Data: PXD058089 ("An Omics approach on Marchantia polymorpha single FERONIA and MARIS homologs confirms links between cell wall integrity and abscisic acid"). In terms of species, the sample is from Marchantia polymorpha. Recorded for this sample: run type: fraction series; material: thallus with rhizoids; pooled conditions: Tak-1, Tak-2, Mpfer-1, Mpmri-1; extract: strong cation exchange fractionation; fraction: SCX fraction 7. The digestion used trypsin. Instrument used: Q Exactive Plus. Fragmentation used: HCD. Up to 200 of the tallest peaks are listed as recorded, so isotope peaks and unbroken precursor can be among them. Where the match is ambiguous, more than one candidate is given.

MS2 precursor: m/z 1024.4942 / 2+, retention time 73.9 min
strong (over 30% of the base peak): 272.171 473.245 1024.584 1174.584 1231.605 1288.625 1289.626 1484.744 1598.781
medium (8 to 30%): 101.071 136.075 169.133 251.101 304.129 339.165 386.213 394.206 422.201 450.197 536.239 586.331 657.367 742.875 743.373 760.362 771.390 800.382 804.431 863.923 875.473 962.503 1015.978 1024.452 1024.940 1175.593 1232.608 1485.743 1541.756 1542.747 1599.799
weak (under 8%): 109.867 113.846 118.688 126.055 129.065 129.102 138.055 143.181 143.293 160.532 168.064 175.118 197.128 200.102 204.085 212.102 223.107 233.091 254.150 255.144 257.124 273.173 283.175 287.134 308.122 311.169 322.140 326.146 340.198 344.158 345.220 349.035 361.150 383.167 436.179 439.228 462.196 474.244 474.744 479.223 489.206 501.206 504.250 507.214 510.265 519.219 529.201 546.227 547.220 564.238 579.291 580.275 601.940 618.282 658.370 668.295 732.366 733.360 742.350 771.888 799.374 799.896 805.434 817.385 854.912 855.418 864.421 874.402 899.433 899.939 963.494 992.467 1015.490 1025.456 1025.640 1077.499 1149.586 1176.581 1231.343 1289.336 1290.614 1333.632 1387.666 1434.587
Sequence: YSAQGGPVGGPDSAFALSNPR [confident, 99%]
Elemental formula: C89H134N26O30
Mass error: -1.0 ppm
Intensity explained: 74%
Neutral mass: 2046.974 Da
Termini: one end was not made by the enzyme
Order not shown by the fragments: Y1-S2, P7-V8, P11-D12
Labelled peaks: 175.118 y1 | 272.171 y2 | 386.213 y3 | 473.245 y4 | 586.331 y5 | 657.367 y6 | 804.431 y7 | 875.473 y8 | 962.503 y9 | 1174.584 y11 | 1231.605 y12 | 1288.625 y13 | 1484.744 y15 | 742.875 y15++ | 1541.756 y16 | 771.390 y16++ | 1598.781 y17 | 799.896 y17++ | 863.923 y18++ | 899.433 y19++ | 251.101 b2 | 322.140 b3 | 450.197 b4 | 507.214 b5 | 564.238 b6 | 760.362 b8 | 817.385 b9 | 874.402 b10 | 255.144 y2-NH3 | 854.912 y18-H2O++ | 233.091 b2-H2O | 304.129 b3-H2O | 489.206 b5-H2O | 546.227 b6-H2O | 547.220 b6-NH3 | 742.350 b8-H2O | 799.374 b9-H2O | 223.107 a2 | 422.201 a4 | 479.223 a5 | 732.366 a8 | 1015.490 precursor-H2O++ | 1015.978 precursor-NH3++ | 169.133 internal-PV-CO | 197.128 internal-PV | 200.102 internal-AQ | 212.102 internal-NP | 254.150 internal-GPV | 257.124 internal-AQG | 287.134 internal-SAQ | 311.169 internal-GGPV | 344.158 internal-SAQG | 101.071 Q immonium | 136.075 Y immonium | 273.173 y2 isotope | 658.370 y6 isotope | 743.373 y15++ isotope | 771.888 y16++ isotope | 805.434 y7 isotope | 855.418 y18-H2O++ isotope | 864.421 y18++ isotope | 899.939 y19++ isotope | 1175.593 y11 isotope | 1232.608 y12 isotope | 1289.626 y13 isotope | 1485.743 y15 isotope | 1542.747 y16 isotope